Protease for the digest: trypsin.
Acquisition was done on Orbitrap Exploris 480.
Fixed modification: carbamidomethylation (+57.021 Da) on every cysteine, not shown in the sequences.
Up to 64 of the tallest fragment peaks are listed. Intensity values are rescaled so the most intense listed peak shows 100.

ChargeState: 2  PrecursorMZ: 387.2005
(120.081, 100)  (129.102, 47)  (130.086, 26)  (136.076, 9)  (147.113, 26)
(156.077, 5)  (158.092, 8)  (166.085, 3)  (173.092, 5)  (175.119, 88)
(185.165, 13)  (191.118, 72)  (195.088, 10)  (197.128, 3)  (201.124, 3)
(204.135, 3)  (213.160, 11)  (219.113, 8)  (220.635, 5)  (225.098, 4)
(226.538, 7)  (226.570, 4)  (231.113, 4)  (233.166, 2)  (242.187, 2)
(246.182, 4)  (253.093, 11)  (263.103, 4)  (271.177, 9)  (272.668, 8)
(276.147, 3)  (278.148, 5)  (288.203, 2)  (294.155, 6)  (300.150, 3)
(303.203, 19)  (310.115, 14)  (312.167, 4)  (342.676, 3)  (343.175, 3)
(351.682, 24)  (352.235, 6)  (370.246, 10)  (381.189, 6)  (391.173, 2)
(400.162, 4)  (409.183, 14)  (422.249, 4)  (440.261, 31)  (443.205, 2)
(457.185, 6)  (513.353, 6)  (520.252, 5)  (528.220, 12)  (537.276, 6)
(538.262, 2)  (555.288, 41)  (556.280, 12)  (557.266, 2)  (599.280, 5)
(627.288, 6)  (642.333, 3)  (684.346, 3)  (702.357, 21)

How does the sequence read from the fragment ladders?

Precursor neutral mass is 772.386 Da (m/z 387.2005, charge state 2+).

The y series goes from the C-terminus, and its starting value is water plus a proton (19.018):
y1 147.113: +128.095 = K
y2 246.182: +99.069 = V
y3 303.203: +57.021 = G
y4 440.261: +137.058 = H
y5 555.288: +115.027 = D
y6 702.357: +147.069 = F
How far from the last y ion to MH+? 71.04 = A

b series read N-terminus first; origin at a proton (1.007):
b2 219.113: +218.106 = a gap (could be A + F, in either order)
b(n) 528.220: +309.107 = an unread stretch
b(n) 627.288: +99.068 = V
From the last b ion to the whole peptide (MH+, less water): 128.10 = K

Record: peptide AFDHGVK, matched; mass 772.387 Da, calculated.

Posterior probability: 0.99
Ions assigned: 147.113 = y1 +K, 246.182 = y2 +V, 303.203 = y3 +G, 440.261 = y4 +H, 220.635 = y4++, 555.288 = y5 +D, 278.148 = y5++, 702.357 = y6 +F, 351.682 = y6++, 219.113 = b2 +AF, 528.220 = b5 +DHG, 627.288 = b6 +V, 129.102 = y1-H2O, 130.086 = y1-NH3, 422.249 = y4-H2O, 537.276 = y5-H2O, 538.262 = y5-NH3, 684.346 = y6-H2O, 342.676 = y6-H2O++, 191.118 = a2, 195.088 = internal HG, 225.098 = internal DH-CO, 253.093 = internal DH, 263.103 = internal FD, 294.155 = internal HGV, 310.115 = internal DHG, 400.162 = internal FDH, 409.183 = internal DHGV, 457.185 = internal FDHG, 120.081 = immonium F